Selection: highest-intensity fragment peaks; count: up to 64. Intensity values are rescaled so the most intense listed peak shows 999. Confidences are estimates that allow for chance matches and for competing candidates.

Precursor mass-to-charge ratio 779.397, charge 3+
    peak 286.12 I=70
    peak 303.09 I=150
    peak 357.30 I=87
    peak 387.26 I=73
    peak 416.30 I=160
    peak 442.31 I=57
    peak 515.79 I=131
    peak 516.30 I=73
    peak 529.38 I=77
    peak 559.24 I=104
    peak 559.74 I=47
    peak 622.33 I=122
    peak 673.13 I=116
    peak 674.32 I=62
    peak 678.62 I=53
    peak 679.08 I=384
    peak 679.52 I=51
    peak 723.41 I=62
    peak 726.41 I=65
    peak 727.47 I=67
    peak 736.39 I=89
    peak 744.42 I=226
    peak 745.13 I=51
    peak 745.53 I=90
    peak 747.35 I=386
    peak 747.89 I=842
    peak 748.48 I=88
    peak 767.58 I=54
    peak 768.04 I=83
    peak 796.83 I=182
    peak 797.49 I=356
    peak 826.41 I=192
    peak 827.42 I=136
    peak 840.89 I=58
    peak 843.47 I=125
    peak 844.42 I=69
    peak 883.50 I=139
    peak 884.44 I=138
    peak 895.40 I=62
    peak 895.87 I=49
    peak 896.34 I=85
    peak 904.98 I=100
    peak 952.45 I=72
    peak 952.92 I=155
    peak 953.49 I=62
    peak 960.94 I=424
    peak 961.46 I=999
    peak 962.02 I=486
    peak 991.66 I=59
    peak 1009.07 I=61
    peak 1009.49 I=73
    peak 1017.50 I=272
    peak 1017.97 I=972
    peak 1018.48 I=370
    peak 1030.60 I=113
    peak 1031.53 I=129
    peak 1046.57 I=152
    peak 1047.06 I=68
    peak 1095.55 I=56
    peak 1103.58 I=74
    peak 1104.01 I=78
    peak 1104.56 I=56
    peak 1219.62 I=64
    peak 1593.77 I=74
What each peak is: 303.09: y3 +GNL, 416.30: y4 +I, 529.38: y5 +I, 744.42: y7 +SQ, 843.47: y8 +V, 1219.62: y11 +DNF, 622.33: b3 +[+304.2071]-STE, 826.41: b5 +GF, 883.50: b6 +G, 1030.60: b7 +F, 515.79: b7++, 559.24: b8++ +S, 747.35: b11++ +DNF, 796.83: b12++ +V, 840.89: b13++ +S, 961.46: b15++ +QI, 1017.97: b16++ +I, 286.12: y3-NH3, 726.41: y7-H2O, 895.40: b14-H2O++, 844.42: y8 isotope
Best match: [+304.2071]-STEGFGFSDNFVSQIIGNL (90%)
Modified residues: a TMTpro tag on the N-terminus; Chemical formula: C99[13C]7H159N23[15N]2O34; Calculated mass: 2335.1657 Da; Bonds covered: 11 of 18; Protein match: Putative large multi-functional protein (KY5_0679, A0A291Q2I4); Species: Streptomyces formicae; Specificity: one end was not made by the enzyme; Stretches of unproven order: S1-E3, G4-F5, D9-F11, G17-L19

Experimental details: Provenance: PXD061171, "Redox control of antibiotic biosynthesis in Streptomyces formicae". Origin (species): Streptomyces formicae. Conditions of this sample: material: whole-cell biomass; medium: SFM agar; time: 5 days growth. Digestion was done with trypsin. Acquisition: CID on Orbitrap Eclipse. Low-resolution MS/MS; allow 0.5 m/z on fragment masses.